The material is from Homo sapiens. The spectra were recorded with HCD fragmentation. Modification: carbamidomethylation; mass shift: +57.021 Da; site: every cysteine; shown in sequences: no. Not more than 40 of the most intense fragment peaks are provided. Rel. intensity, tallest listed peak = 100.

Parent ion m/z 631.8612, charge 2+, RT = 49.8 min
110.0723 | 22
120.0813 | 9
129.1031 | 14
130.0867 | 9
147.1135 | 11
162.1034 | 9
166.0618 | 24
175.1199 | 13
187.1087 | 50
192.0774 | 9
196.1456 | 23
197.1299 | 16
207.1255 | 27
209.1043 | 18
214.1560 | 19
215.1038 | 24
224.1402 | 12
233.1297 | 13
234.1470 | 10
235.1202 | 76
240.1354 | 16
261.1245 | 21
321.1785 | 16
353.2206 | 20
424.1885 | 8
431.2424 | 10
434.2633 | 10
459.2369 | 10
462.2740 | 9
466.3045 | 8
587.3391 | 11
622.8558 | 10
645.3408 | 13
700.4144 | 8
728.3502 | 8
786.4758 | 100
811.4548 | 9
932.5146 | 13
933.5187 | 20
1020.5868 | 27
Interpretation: Q[+0.9840]LPHPAALISSK [confident]
Calculated monoisotopic mass: 1261.7030 Da; Precursor mass error: +3.8 ppm; Matched intensity: 42%; From protein: TBC1 domain family member 25 (TBC1D25, Q3MII6); Order taken from the database: Q1-L2, P5-A6, A7-L8
Fragment ions: [(110.0723, "imm H"), (129.1031, "y1-H2O"), (130.0867, "y1-NH3"), (147.1135, "y1"), (234.1470, "y2"), (240.1354, "internal-PAA"), (321.1785, "y3"), (353.2206, "internal-PAAL"), (434.2633, "y4"), (459.2369, "b4-H2O"), (462.2740, "y9++"), (466.3045, "internal-PAALI"), (622.8558, "p-H2O++"), (645.3408, "b6"), (786.4758, "y8"), (811.4548, "b8-H2O"), (1020.5868, "y10")]